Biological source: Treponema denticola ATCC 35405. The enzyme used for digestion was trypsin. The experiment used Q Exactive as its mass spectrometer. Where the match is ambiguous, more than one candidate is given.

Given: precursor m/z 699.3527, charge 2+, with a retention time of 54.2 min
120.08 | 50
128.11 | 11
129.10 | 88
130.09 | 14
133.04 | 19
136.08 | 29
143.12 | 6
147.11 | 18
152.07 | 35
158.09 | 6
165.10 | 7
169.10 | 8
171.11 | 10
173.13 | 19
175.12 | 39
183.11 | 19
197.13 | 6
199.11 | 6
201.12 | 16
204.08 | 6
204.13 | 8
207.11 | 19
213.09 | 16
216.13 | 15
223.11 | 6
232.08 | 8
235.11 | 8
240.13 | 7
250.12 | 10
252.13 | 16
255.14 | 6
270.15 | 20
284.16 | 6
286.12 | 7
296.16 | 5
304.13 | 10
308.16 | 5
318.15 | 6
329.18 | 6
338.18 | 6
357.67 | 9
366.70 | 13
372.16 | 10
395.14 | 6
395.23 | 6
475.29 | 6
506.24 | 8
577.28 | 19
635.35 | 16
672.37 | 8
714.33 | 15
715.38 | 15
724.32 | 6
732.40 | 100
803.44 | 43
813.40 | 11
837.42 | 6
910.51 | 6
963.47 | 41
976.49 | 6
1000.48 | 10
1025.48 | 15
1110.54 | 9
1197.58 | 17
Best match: VTSFC[Carbamidomethyl]APPTVYR
Estimated probability: 0.90
Error: +7.1 ppm
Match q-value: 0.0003
Protein's organism: Treponema denticola
Measured neutral mass: 1396.691 Da
Stretches of unproven order: V1-T2, P8-V10
Interpreted peaks: 175.12 = y1; 338.18 = y2; 635.35 = y5; 732.40 = y6; 366.70 = y6^2+; 803.44 = y7; 963.47 = y8; 1110.54 = y9; 1197.58 = y10; 201.12 = b2; 158.09 = y1-NH3; 715.38 = y6-NH3; 183.11 = b2-H2O; 270.15 = b3-H2O; 173.13 = a2; 169.10 = internal AP; 171.11 = internal PT-CO; 199.11 = internal PT; 204.08 = internal C[Carbamidomethyl]A-CO; 207.11 = internal SF-CO; 232.08 = internal C[Carbamidomethyl]A; 235.11 = internal SF; 296.16 = internal PPT; 395.14 = internal SFC[Carbamidomethyl]; 395.23 = internal PPTV; 120.08 = imm. F; 133.04 = imm. C(cam); 136.08 = imm. Y